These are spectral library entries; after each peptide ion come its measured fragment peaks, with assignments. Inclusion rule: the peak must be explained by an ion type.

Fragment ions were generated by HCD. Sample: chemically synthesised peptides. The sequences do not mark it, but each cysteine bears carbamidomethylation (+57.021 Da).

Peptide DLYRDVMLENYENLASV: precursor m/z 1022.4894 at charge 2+
136.076	7	imm. Y
159.076	5	int(AS)
200.139	4	int(NL-CO)
205.118	14	y2+
228.134	7	int(NL)
244.093	4	int(EN)
258.145	4	y3-H2O+
276.156	7	y3+
278.113	3	int(NY)
299.171	7	int(NLA)
357.177	6	int(LEN)
371.227	3	y4-H2O+
386.204	4	int(NLAS)
389.239	4	y4+
407.156	11	int(ENY)
428.215	3	int(ENLA)
503.282	4	y5+
521.199	7	int(NYEN)
548.283	4	b4+
625.300	4	b10++
663.311	5	b5+
706.830	12	b11++
762.380	18	b6+
762.841	4	b12-NH3++
771.352	11	b12++
819.859	9	b13-NH3++
828.372	18	b13++
875.910	6	b14-H2O++
884.914	100	b14++
893.419	35	b7+
909.430	4	y8+
911.429	3	b15-H2O++
911.923	11	b15-NH3++
920.432	8	b15++
955.441	6	b16-NH3++
978.510	4	a8+
1006.503	45	b8+
1013.483	7	precursor-H2O++
1013.982	12	precursor-NH3++
1038.473	3	y9+
1135.545	41	b9+
1249.590	17	b10+
1412.652	16	b11+
1541.695	17	b12+
1655.735	10	b13+
1768.825	6	b14+
Confidence: 99%

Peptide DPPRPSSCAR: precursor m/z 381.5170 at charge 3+
112.087	1	imm. R-NH3
158.092	2	y1-NH3+
175.119	4	y1+
185.091	21	a2+
195.113	3	int(PP)
213.086	2	b2+
246.156	2	y2+
254.161	12	int(PR)
339.156	2	y6++
343.174	2	y9+++
406.185	2	y3+
408.694	2	y7-NH3++
417.205	5	y7++
456.728	2	y8-H2O++
457.221	5	y8-NH3++
465.732	100	y8++
493.219	2	y4+
514.258	3	y9++
580.250	3	y5+
659.291	1	y6-H2O+
660.279	2	y6-NH3+
677.303	29	y6+
816.376	2	y7-NH3+
Confidence: 99%